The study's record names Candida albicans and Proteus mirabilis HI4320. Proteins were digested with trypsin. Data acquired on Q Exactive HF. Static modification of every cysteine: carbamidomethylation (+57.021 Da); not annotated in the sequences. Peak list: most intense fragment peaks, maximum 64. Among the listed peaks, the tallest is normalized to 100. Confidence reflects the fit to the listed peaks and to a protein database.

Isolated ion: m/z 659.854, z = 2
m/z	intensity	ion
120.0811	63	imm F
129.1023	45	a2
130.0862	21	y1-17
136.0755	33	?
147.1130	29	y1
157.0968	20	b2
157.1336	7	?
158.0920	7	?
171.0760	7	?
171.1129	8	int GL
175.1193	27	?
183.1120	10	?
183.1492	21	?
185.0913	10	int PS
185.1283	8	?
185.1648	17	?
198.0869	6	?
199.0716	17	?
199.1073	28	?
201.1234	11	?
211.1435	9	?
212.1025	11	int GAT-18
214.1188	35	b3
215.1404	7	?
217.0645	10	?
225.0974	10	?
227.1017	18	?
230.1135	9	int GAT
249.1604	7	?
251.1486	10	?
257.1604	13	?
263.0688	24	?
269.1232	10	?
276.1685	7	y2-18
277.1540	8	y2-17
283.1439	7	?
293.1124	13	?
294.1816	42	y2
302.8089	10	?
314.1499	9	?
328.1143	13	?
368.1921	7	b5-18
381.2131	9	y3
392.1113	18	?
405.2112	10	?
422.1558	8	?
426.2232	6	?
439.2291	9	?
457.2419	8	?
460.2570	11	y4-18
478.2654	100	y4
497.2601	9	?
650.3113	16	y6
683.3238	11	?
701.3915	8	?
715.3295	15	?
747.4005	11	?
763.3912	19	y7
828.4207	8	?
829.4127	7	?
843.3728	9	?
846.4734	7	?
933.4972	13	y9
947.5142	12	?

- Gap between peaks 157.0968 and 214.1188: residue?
  The interval measures 57.0220 and matches glycine (G), residue mass 57.0215.

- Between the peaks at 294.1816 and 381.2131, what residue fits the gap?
  The peaks are 87.0315 apart, matching serine (S) with residue mass 87.0320.

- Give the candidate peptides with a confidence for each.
  VGGATGLIGDPSFK, very high, 99%

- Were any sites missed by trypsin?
  There are none.

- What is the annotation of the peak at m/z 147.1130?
  m/z 147.1130: y1, the last residue (K), charge 1+.

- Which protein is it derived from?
  Tyrosine--tRNA ligase (tyrS, B4EWL6, Proteus mirabilis), residues 76 to 89.

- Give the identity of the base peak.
  m/z 478.2654 is assigned as y4, that is, the last 4 residues (PSFK), charge 1+.